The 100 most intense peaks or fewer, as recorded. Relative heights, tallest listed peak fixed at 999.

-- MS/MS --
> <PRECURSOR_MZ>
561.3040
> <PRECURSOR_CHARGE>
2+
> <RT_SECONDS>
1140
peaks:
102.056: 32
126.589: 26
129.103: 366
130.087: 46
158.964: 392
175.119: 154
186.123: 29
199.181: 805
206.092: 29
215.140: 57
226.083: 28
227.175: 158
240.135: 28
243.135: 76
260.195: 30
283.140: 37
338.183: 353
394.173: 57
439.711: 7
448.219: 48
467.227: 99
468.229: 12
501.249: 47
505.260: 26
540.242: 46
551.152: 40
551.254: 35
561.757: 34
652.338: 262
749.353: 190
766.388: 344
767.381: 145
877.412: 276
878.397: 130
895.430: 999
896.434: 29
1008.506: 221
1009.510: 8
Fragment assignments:
175.119,y1 +R
338.183,y2 +Y
467.227,y3 +E
652.338,y5 +GK
766.388,y6 +N
895.430,y7 +E
448.219,y7 2+
1008.506,y8 +I
227.175,b2 +II
749.353,y6-NH3
877.412,y7-H2O
878.397,y7-NH3
439.711,y7-NH3 2+
767.381,b7-NH3
199.181,a2
186.123,internal GK
215.140,internal IE-CO
243.135,internal IE
102.056,Imm-E
468.229,y3 isotope
896.434,y7 isotope
1009.510,y8 isotope
Proposed peptide: IIENGKEYR
Posterior probability: 0.99
Modifications: none; Cleavages seen: 7 of 8; Precursor neutral mass: 1120.593 Da; Order not fixed by the main ion series: G5-K6

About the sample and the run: The sample: material: cell pellet. The protein sample was treated with trypsin for digestion. Instrument | Q Exactive.